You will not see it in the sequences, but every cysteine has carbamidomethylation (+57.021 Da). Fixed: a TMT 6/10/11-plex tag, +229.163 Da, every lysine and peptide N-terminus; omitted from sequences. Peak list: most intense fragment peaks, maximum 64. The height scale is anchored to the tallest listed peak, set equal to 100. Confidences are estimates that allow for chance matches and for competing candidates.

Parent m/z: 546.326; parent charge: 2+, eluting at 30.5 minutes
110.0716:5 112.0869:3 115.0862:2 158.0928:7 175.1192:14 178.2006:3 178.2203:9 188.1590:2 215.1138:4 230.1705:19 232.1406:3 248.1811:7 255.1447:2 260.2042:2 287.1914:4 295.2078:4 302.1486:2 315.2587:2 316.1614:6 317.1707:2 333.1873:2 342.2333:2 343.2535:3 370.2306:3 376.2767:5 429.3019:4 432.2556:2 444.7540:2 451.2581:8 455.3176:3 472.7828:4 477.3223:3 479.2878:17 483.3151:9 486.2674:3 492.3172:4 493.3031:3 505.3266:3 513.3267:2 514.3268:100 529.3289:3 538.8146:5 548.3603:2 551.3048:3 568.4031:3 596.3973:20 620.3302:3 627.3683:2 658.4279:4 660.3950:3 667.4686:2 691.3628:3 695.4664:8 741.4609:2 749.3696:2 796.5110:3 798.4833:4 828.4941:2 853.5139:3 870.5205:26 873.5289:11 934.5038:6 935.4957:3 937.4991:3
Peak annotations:
y1: 175.1192
y2: 232.1406
y3: 333.1873
y4: 432.2556
y6: 658.4279
b1: 287.1914
b4: 660.3950
y1-NH3: 158.0928
y2-NH3: 215.1138
y3-NH3: 316.1614
b2-CH4SO: 370.2306
b3-CH4SO: 483.3151
b4-CH4SO: 596.3973
b5-CH4SO: 695.4664
b5-H2O: 741.4609
b6-CH4SO: 796.5110
precursor-CH4SO^2: 514.3268
imm(R-NH3): 112.0869
tag ion: 230.1705
Match: GM(ox)LLVTGR
P(correct): 0.90
Formula: C44[13C]4H87N12[15N]O13S
Intensity explained: 53%
Cleavages seen: 6 of 7
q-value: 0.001
Source protein: Glycogen debranching enzyme (Agl, F8VPN4)
Residues: 1109-1116
Protein's organism: Mus musculus
Order not shown by the fragments: none

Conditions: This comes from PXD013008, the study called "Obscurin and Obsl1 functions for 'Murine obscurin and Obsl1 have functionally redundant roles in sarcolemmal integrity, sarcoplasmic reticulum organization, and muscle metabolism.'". Source organism: Mus musculus. Conditions of this sample: run type: fraction series; material: soleus muscle. The protease here was trypsin. How were the spectra acquired? On LTQ Orbitrap Elite, using HCD.